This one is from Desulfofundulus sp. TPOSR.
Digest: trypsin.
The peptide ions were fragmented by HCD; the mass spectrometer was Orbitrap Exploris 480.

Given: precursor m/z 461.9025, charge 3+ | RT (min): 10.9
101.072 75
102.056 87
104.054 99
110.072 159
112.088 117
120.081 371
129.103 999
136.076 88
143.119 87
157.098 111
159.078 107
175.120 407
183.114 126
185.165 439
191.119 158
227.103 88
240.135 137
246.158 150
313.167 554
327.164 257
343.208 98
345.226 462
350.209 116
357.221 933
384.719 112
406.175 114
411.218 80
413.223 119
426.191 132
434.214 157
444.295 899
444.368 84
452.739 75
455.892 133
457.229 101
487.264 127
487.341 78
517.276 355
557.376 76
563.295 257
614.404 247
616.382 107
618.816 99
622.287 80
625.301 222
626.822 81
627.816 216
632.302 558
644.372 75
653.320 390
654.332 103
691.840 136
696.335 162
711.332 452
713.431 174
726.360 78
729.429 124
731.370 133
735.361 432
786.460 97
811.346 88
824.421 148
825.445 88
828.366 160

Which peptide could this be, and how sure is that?
* MDRLHVDSSPAR, probability 0.99

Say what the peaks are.
- 104.05: M immonium
- 110.07: H immonium
- 112.09: R-17 immonium
- 175.12: y1
- 246.16: y2
- 327.16: b5^2
- 343.21: y3
- 434.21: b7^2
- 455.89: prec-18^3
- 517.28: y5
- 626.82: y11^2
- 632.30: y6
- 653.32: b5
- 731.37: y7
- 735.36: b6-17